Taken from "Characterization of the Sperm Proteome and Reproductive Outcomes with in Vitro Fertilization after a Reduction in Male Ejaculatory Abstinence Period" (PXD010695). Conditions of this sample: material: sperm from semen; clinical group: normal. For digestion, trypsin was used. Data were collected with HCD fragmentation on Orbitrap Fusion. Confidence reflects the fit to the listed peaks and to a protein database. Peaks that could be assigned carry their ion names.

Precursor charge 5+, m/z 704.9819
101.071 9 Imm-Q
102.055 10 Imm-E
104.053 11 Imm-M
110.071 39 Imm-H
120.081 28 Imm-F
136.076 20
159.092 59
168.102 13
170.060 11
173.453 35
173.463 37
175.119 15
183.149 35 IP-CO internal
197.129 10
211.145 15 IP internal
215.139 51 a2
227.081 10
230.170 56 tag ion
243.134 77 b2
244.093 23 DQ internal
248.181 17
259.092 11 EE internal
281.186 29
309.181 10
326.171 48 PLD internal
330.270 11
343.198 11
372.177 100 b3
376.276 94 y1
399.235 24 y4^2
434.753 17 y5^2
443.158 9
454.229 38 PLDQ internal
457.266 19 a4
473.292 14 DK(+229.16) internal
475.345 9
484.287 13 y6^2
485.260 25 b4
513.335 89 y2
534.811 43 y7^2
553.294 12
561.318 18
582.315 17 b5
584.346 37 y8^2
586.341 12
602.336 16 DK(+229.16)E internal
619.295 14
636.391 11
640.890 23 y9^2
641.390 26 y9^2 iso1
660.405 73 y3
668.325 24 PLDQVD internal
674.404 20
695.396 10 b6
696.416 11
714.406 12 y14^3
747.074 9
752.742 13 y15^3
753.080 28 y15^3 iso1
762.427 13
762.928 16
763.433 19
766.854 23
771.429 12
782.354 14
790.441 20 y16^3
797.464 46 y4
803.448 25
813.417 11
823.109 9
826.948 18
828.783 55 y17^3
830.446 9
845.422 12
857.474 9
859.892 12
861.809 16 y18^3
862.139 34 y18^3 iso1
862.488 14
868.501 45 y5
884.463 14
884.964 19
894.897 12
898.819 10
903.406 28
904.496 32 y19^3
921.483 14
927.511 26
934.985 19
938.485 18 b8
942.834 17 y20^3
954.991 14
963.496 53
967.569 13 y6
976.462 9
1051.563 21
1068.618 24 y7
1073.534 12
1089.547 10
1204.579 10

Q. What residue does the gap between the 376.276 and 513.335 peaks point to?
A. The residue mass of histidine (H) is 137.059, which matches the gap of 137.059.

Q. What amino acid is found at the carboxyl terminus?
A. The residue is lysine (K).

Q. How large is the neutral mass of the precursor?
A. 3519.873 Da, obtained as 5 × (m/z − 1.00728).

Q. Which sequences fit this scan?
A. IEEIPLDQVDIDK(+229.16)ENEMLVTVAHFHK(+229.16)
Estimated probability: 99%
Next best: none

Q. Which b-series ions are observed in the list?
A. b2, b3, b4, b5, b6 and b8.